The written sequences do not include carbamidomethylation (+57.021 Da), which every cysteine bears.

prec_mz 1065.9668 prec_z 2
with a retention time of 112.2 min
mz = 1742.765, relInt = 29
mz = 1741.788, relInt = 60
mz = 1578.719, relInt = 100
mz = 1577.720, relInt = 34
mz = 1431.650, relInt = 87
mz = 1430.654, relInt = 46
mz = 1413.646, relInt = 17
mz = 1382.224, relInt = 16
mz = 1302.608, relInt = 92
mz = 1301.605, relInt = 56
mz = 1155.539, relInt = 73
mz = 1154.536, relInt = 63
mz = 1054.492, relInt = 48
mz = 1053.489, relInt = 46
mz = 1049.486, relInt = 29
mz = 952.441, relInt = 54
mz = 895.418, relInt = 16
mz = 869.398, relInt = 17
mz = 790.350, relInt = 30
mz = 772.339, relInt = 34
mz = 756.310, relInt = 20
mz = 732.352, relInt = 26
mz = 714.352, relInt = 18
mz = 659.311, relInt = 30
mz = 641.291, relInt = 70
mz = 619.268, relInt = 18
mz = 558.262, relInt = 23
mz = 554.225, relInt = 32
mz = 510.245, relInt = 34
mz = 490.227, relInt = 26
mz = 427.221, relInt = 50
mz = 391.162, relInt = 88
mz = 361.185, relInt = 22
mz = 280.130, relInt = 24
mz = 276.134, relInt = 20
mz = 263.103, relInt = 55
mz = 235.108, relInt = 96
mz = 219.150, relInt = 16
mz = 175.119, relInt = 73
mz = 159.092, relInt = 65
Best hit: DFQYFEFTTGYLEEADR - very strong
Modifications: none; Formula: C98H131N21O33; Calculated mass: 2129.9218 Da; Precursor mass error: -1.3 ppm; Backbone bonds with an ion: 14 of 16; Order not fixed by the main ion series: D1-F2, A15-D16
Labelled peaks: {"175.119": "y1", "361.185": "y3", "490.227": "y4", "619.268": "y5", "732.352": "y6", "895.418": "y7", "952.441": "y8", "1053.489": "y9", "1154.536": "y10", "1301.605": "y11", "1430.654": "y12", "1577.720": "y13", "263.103": "b2", "391.162": "b3", "554.225": "b4", "235.108": "a2", "276.134": "int. FQ", "1054.492": "y9 13C", "1155.539": "y10 13C"}

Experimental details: The sample material stems from Bombyx mori. Conditions of this sample: material: whole animal; time: pupa, day 3 post-pupation; stage: pupa. Protease: trypsin. Acquired on Orbitrap Exploris 480 with HCD.